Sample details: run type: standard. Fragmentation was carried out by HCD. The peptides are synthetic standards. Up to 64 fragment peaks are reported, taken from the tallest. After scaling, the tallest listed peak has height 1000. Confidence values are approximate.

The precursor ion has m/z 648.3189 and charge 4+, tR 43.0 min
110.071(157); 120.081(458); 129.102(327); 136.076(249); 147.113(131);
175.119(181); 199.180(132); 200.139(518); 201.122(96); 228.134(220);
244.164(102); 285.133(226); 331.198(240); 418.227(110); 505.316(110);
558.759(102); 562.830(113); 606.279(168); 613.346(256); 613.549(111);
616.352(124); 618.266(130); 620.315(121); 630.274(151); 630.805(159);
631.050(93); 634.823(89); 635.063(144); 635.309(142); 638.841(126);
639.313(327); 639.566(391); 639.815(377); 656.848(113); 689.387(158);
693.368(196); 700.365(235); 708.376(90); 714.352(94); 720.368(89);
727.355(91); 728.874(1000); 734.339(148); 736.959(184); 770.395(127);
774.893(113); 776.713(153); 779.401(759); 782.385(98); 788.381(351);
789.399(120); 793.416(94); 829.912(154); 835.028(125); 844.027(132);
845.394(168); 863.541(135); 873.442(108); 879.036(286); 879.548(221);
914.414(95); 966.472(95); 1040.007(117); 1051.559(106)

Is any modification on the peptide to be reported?
No, nothing to report.

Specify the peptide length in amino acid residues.
Residues: 24.

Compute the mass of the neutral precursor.
Evaluating 4 × (m/z − 1.00728) gives 2589.246 Da.

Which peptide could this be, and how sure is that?
NLFHFGESTTGSNFSFKSALSPSK
Confidence: high
Competing matches: -

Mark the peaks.
110.071 [immonium H]; 120.081 [immonium F]; 129.102 [y1-H2O]; 147.113 [y1]; 200.139 [a2]; 201.122 [LS internal]; 228.134 [b2]; 285.133 [FH internal]; 331.198 [y3]; 418.227 [y4]; 558.759 [b10-H2O(2+)]; 656.848 [y12(2+)]; 689.387 [y7]; 700.365 [y13(2+)]; 720.368 [y14-NH3(2+)]; 728.874 [y14(2+)]; 770.395 [y15-H2O(2+)]; 779.401 [y15(2+)]; 788.381 [y22(3+)]; 845.394 [b7]; 873.442 [y17(2+)]; 914.414 [b8-H2O]; 966.472 [y19(2+)]; 1040.007 [y20(2+)]

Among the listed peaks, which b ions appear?
b2 and b7.

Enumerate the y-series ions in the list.
y1, y3, y4, y7, y12, y13, y14, y15, y17, y19, y20 and y22.